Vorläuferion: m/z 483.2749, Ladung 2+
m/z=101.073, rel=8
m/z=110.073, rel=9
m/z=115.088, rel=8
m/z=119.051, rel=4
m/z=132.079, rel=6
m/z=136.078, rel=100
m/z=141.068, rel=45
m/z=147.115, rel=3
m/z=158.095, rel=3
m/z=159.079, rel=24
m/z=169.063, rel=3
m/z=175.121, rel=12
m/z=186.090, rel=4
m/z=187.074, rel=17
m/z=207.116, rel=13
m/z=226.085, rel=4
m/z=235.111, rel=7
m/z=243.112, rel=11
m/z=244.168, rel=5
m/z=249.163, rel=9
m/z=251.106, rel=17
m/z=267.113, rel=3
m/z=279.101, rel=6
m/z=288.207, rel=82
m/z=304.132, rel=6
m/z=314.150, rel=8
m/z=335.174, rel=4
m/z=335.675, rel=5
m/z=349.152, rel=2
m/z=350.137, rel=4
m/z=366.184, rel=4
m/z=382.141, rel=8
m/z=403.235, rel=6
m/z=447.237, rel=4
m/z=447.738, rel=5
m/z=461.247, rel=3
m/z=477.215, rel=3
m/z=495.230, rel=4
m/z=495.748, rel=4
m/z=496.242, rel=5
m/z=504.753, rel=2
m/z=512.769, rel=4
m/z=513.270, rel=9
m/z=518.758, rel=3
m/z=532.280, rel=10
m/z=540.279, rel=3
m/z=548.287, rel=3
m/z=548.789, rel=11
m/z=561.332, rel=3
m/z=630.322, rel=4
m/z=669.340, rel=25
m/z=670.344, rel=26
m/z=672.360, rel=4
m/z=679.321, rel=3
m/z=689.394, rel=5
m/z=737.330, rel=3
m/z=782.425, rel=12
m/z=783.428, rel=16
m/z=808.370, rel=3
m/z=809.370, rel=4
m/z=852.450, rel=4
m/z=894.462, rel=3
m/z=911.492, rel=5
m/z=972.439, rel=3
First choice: LYQDVSLK, probability 95%
Mods: none
Calculated monoisotopic mass: 964.5229 Da
Observed mass: 964.535 Da
Residues whose order the peaks leave open: D4-L7
Peak annotations:
- 136.078: immonium Y
- 249.163: a2
- 689.394: y6
- 672.360: y6-NH3
- 852.450: y7
- 561.332: y5
- 147.115: y1

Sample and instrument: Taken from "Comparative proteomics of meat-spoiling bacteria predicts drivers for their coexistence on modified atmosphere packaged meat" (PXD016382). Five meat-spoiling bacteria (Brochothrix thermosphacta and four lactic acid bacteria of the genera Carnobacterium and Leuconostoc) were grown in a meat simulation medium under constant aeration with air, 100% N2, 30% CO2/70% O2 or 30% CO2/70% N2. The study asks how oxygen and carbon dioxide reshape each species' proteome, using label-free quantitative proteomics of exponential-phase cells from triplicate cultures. Recorded for this sample: material: bacterial cells; medium: meat simulation medium; time: exponential growth phase. For digestion, trypsin was used. MS instrument: Q Exactive HF-X | fragmentation: HCD.